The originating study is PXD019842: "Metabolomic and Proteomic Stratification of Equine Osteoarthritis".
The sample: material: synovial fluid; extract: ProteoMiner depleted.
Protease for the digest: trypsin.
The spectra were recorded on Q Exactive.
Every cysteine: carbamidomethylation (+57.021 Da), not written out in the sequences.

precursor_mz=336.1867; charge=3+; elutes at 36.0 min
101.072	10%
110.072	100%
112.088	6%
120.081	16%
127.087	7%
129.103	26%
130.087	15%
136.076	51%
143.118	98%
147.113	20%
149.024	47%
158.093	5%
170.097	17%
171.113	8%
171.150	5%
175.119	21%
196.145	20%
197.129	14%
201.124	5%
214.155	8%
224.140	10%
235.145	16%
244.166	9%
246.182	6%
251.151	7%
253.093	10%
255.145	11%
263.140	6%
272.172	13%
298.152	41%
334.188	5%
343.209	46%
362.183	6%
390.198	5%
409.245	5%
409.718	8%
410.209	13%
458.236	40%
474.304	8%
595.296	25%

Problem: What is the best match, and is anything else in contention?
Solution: GLQLHDAPR
Chance of being right: 99%

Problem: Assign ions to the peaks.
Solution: imm. H = 110.072, a(2) = 143.118, y(3) = 343.209, y(5)++ = 298.152, y(4) = 458.236, y(5) = 595.296, y(1) = 175.119, y(7)-NH3++ = 410.209, y(2) = 272.172, y(2)-NH3 = 255.145, imm. Q = 101.072, int HD = 253.093, b(2) = 171.113, y(7)-H2O++ = 409.718, int LH = 251.151, imm. R-NH3 = 112.088, y(1)-NH3 = 158.093

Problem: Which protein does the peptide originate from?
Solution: C4a anaphylatoxin (LOC100059239, A0A9L0R7H5), residues 40 to 48.

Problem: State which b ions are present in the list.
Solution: b2.